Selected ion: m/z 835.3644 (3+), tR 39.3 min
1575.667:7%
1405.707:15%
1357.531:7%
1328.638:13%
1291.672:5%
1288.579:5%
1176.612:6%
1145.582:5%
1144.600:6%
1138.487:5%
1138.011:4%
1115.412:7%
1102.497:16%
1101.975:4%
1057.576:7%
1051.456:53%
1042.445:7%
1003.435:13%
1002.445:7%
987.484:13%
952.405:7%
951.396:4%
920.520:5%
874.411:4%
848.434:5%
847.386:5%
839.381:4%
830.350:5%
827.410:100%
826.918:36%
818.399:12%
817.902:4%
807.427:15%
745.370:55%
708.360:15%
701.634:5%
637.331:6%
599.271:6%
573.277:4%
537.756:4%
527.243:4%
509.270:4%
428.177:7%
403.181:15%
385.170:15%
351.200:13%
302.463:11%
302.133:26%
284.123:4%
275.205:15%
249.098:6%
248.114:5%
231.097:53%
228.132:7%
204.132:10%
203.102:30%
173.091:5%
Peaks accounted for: y2 (275.205), y6 (745.370), y7 (874.411), y8 (987.484), y11 (1288.579), y14 (1575.667), y18^2+ (952.405), y20^2+ (1051.456), y21^2+ (1101.975), b2 (231.097), b3 (302.133), b4 (403.181), b9 (830.350), y20-18^2+ (1042.445), b3-18 (284.123), b4-18 (385.170), a2 (203.102), int. AT (173.091), int. PTGGD (428.177), int. PTGGDV (527.243)
Best match: TEATPTGGDVGDDADDLEPEEDKK
Match probability: 90%
PTMs: none
Elemental formula: C101H158N26O48
Intensity explained: 45%
Bonds covered: 11 of 23
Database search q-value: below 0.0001
From protein: Phosphatidylserine synthase (A0A7M7QZ03)
Position in protein: 445-468
Order not fixed by the main ion series: T1-E2, P5-T6, G7-D9, G11-D13, A14-D16, P19-D22

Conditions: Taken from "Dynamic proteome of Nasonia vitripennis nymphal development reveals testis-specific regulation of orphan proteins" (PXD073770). Origin (species): Nasonia vitripennis. Digestion: trypsin. Acquisition was done on Q Exactive HF.